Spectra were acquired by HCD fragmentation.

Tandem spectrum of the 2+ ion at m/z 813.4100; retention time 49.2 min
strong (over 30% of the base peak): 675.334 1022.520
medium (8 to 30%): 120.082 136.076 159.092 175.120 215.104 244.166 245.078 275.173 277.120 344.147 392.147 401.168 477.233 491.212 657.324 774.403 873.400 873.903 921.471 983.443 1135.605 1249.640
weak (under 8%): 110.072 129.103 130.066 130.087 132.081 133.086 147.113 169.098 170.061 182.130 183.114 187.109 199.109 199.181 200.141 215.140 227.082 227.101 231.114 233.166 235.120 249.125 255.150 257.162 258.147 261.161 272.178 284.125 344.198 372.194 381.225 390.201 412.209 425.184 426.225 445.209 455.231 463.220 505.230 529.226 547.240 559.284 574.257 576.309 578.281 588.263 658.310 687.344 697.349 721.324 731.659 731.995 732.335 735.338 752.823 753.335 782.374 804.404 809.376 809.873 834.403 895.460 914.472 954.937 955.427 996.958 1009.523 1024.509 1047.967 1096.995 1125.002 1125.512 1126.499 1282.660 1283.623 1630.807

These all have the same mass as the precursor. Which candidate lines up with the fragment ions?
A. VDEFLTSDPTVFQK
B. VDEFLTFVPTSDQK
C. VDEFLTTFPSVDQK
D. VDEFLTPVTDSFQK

Option B.

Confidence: almost certain, 99%
What each peak is: 120.082 Imm-F, 129.103 y(1)-H2O, 130.087 y(1)-NH3, 147.113 y(1), 187.109 a(2), 199.109 internal PT, 215.104 b(2), 215.140 internal LT, 231.114 internal TF-H2O, 233.166 internal FL-CO, 245.078 internal DE, 249.125 internal TF, 257.162 y(2)-H2O, 258.147 y(2)-NH3, 261.161 internal FL, 275.173 y(2), 277.120 internal EF, 344.147 b(3), 344.198 internal FVP, 390.201 y(3), 392.147 internal DEF, 401.168 internal PTSD, 463.220 a(4), 477.233 y(4), 491.212 b(4), 505.230 internal DEFL, 529.226 internal PTSDQ, 578.281 y(5), 657.324 y(6)-H2O, 658.310 y(6)-NH3, 675.334 y(6), 687.344 b(6)-H2O, 774.403 y(7), 804.404 p-H2O++, 834.403 b(7)-H2O, 921.471 y(8), 1022.520 y(9), 1135.605 y(10)